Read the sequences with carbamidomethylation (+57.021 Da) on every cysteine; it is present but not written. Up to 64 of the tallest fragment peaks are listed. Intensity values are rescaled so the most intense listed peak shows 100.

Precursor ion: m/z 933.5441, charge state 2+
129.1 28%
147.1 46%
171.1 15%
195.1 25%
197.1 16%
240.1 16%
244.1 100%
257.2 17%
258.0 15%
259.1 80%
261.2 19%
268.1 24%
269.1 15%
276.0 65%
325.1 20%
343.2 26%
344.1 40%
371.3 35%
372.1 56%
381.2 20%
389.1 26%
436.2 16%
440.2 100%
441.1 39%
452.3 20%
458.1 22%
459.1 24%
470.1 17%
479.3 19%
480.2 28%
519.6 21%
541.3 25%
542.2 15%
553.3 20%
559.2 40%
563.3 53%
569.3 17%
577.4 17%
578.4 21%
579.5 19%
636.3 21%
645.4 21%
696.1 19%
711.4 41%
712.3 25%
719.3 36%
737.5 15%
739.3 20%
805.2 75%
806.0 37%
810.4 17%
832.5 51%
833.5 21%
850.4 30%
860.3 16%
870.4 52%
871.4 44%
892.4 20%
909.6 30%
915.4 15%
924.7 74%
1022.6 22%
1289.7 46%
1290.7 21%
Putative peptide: QM[Oxidation]LSTPGIIVVGTIPVPK
P(correct): 0.99
Mods: oxidation on M2
Formula: C85H148N20O24S
Precursor mass error: +2.2 ppm
Explained intensity: 52%
Bond coverage: 13 of 17
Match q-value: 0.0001
From protein: Cancer-related nucleoside-triphosphatase homolog (Ntpcr, Q9CQA9)
Protein's organism: Mus musculus
Peaks accounted for:
129.1 28% y(1)-H2O
147.1 46% y(1)
171.1 15% ?
195.1 25% ?
197.1 16% ?
240.1 16% ?
244.1 100% y(2)
257.2 17% ?
258.0 15% ?
259.1 80% b(2)-NH3
261.2 19% ?
268.1 24% ?
269.1 15% ?
276.0 65% b(2)
325.1 20% y(3)-H2O
343.2 26% y(3)
344.1 40% ?
371.3 35% ?
372.1 56% b(3)-NH3
381.2 20% ?
389.1 26% b(3)
436.2 16% ?
440.2 100% y(4)
441.1 39% y(4) isotope
452.3 20% ?
458.1 22% b(4)-H2O
459.1 24% b(4)-NH3
470.1 17% ?
479.3 19% ?
480.2 28% ?
519.6 21% ?
541.3 25% ?
542.2 15% ?
553.3 20% y(5)
559.2 40% b(5)-H2O
563.3 53% ?
569.3 17% ?
577.4 17% ?
578.4 21% ?
579.5 19% ?
636.3 21% y(6)-H2O or y(13)-H2O++
645.4 21% y(13)++
696.1 19% y(14)++
711.4 41% y(7)
712.3 25% y(7) isotope
719.3 36% ?
737.5 15% ?
739.3 20% y(15)++
805.2 75% ?
806.0 37% ?
810.4 17% y(8)
832.5 51% ?
833.5 21% ?
850.4 30% ?
860.3 16% ?
870.4 52% ?
871.4 44% ?
892.4 20% ?
909.6 30% y(9)
915.4 15% ?
924.7 74% parent-H2O++
1022.6 22% y(10)
1289.7 46% y(13)
1290.7 21% y(13) isotope

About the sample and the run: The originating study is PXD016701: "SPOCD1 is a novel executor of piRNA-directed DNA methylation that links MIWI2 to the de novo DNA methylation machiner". Sampled organism(s): Mus musculus. Recorded for this sample: material: foetal testis; time: embryonic day 16.5; genotype: Spocd1 HA-tagged (Spocd1HA/+); treatment: benzonase; extract: anti-HA immunoprecipitation. The digest was prepared with trypsin. Instrument and fragmentation method: Orbitrap Fusion Lumos, HCD. Fragment masses are of low resolution, good to about 0.5 m/z.